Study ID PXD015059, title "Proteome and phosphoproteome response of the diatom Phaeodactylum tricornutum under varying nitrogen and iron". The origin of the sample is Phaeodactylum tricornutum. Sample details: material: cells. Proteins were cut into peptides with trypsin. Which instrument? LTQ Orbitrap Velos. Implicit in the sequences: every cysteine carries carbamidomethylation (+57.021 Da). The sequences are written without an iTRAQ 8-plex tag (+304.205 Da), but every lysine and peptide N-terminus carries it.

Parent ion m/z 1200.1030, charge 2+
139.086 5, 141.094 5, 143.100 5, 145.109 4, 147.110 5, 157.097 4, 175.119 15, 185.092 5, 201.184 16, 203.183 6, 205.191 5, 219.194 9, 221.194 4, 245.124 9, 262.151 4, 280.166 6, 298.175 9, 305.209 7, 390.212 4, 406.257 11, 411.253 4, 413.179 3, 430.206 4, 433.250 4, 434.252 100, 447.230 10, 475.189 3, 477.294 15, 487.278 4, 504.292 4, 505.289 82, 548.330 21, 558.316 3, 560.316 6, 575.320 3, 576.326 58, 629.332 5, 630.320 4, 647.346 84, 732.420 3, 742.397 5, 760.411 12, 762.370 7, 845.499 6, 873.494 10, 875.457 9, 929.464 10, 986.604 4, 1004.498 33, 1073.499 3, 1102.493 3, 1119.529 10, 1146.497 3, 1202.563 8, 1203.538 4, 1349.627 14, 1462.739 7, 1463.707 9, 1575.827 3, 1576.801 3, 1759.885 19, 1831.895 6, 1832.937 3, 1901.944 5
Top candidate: EAAPSIIFM[Oxidation]DEIDSIGQSR - confident, 99%
Mods: oxidation on M9; Precursor mass error: -3.3 ppm; Explained intensity: 80%; Protein match: AAA+ ATPase domain-containing protein (PTTT1_LOCUS20217, A0A8J9X3G6); Position in protein: 207-225; Protein's organism: Phaeodactylum tricornutum; Neutral mass: 2398.191 Da; Residues the ladder does not order: P4-S5, I7-M9
What each peak is: {"internal-PS-CO": 157.097, "y1": 175.119, "internal-PS": 185.092, "y2-NH3": 245.124, "y2": 262.151, "internal-PSI-H2O": 280.166, "internal-PSI": 298.175, "y3": 390.212, "a1": 406.257, "y4-NH3": 430.206, "b1": 434.252, "y4": 447.230, "a2": 477.294, "b2-H2O": 487.278, "b2": 505.289, "a3": 548.330, "b3-H2O": 558.316, "y5": 560.316, "b3": 576.326, "y6-H2O": 629.332, "y6-NH3": 630.320, "y6": 647.346, "a5": 732.420, "b5-H2O": 742.397, "b5": 760.411, "y7": 762.370, "a6": 845.499, "b6": 873.494, "y8": 875.457, "y9": 1004.498, "y10-NH3": 1102.493, "y10": 1119.529, "y11-CH4SO": 1202.563, "y12-CH4SO": 1349.627, "y16-CH4SO": 1759.885, "y18-CH4SO": 1901.944}